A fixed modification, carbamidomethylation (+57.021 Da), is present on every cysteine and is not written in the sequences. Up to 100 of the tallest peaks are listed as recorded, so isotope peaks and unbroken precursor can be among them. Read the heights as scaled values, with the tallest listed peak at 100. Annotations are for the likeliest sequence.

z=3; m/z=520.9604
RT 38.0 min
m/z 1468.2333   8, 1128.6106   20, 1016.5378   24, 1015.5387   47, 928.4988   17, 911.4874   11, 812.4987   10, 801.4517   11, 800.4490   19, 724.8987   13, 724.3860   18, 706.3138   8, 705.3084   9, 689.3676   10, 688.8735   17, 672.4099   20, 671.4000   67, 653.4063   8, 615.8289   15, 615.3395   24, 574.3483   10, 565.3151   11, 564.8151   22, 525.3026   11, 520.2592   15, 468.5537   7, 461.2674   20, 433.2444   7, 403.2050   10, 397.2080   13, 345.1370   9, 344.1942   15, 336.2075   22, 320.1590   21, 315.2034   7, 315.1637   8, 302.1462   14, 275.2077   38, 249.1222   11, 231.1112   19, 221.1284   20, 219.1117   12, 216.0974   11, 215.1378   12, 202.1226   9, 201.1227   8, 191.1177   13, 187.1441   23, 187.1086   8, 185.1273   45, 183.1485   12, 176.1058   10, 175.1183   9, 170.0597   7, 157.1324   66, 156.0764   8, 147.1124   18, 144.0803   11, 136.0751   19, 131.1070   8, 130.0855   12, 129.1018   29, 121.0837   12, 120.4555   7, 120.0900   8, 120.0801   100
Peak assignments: 147.1124 y1; 275.2077 y2; 461.2674 y4; 574.3483 y5; 671.4000 y6; 336.2075 y6++; 800.4490 y7; 928.4988 y8; 1015.5387 y9; 1128.6106 y10; 564.8151 y10++; 615.3395 y11++; 688.8735 y12++; 724.3860 y13++; 185.1273 b2; 433.2444 b4; 129.1018 y1-H2O; 130.0855 y1-NH3; 187.1086 y3-NH3++; 653.4063 y6-H2O; 911.4874 y8-NH3; 157.1324 a2; 187.1441 internal TL-CO; 191.1177 internal AF-CO; 201.1227 internal LS; 215.1378 internal TL; 216.0974 internal SQ; 219.1117 internal AF; 221.1284 internal FT-CO; 231.1112 internal FT-H2O; 249.1222 internal FT; 315.1637 internal ADK; 320.1590 internal AFT; 345.1370 internal SQE; 397.2080 internal PIAD; 525.3026 internal PIADK; 120.0801 immonium F; 121.0837 immonium F isotope; 565.3151 y10++ isotope; 801.4517 y7 isotope; 1016.5378 y9 isotope
Best match: IAFTLSQEPIADKK
Est. probability: 99%
PTMs: none
Chemical formula: C71H117N17O22
Theoretical neutral mass: 1559.8559 Da
Intensity explained: 77%
Bond coverage: 12 of 13
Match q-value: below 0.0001
Source protein: YqaJ domain-containing protein (CELE_F33E2.5, O01702)
Position in protein: 53-66
Taxon: Caenorhabditis elegans

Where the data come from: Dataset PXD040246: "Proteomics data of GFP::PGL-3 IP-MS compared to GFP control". Source organism: Caenorhabditis elegans. Sample conditions: material: embryos; treatment: heat stress (26 °C); extract: GFP-Trap immunoprecipitation. Cleaved with trypsin. Instrument: Orbitrap Exploris 480, HCD.